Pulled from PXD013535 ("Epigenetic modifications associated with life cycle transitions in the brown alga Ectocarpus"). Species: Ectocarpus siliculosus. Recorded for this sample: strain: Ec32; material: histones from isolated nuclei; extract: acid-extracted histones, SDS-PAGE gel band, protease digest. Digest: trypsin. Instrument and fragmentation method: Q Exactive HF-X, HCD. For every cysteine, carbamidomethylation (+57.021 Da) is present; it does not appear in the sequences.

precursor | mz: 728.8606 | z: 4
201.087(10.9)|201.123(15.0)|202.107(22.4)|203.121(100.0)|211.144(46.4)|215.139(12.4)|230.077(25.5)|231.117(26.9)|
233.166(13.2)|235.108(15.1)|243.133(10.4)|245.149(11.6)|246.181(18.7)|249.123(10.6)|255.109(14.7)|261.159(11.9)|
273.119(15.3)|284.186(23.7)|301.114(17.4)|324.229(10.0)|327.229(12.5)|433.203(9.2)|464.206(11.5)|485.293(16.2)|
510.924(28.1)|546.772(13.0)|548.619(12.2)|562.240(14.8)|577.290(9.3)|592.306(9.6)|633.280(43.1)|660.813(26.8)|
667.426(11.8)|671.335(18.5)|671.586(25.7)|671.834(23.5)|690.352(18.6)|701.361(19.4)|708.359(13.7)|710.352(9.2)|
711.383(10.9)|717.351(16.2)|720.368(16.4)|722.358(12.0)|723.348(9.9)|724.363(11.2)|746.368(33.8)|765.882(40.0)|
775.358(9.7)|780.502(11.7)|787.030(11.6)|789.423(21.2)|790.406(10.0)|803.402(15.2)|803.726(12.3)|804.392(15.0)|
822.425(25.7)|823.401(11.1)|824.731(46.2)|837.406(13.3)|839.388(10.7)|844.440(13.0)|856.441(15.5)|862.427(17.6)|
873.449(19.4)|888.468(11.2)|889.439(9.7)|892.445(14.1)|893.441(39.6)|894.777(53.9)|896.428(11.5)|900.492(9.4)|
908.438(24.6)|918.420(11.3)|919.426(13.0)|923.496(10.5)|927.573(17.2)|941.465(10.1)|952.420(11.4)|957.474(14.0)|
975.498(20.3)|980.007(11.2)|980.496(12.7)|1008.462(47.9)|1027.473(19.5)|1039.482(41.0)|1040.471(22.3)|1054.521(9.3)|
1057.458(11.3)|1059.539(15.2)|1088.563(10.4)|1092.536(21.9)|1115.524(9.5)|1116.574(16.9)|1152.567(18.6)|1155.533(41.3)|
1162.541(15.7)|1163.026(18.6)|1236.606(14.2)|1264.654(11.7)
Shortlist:
1. MVPILELGRPGSEDHEIMAESM[Oxidation]DIVK	90%
Modified residues: oxidation on M22 | Theoretical neutral mass: 2911.4130 Da | Mass error: +0.1 ppm | Cleavages seen: 12 of 25 | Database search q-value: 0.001 | Source protein: Glutaredoxin 2 (Esi_0256_0009, D7FTR2) | Position in protein: 64-89 | Taxon: Ectocarpus siliculosus | Precursor neutral mass: 2911.413 Da | Residues whose order the peaks leave open: M1-V2, L7-R9, P10-E16, S21-I24, V25-K26
Peaks accounted for:
m/z 203.121: a2
m/z 231.117: b2
m/z 246.181: y2
m/z 324.229: int. PIL
m/z 671.335: y24(4+)
m/z 671.586: y24(4+) 13C
m/z 671.834: y24(4+) 13C2
m/z 690.352: y6-H2O
m/z 708.359: y6
m/z 724.363: prec-H2O(4+)
m/z 787.030: y21(3+)
m/z 824.731: y22(3+)
m/z 837.406: y7
m/z 844.440: y8-CH4SO
m/z 862.427: y23(3+)
m/z 894.777: y24(3+)
m/z 908.438: y8
m/z 952.420: y17(2+)
m/z 1039.482: y9
m/z 1088.563: y10-CH4SO
m/z 1115.524: y20(2+)
m/z 1152.567: y10
m/z 1236.606: y22(2+)
Probably co-isolated: GDGAFDFLAEEER (2+, m/z 728.32): b3 230.077, b4 301.114, y3 433.203, y5 633.280, y6 746.368, y7 893.441, y8 1008.462, y9 1155.533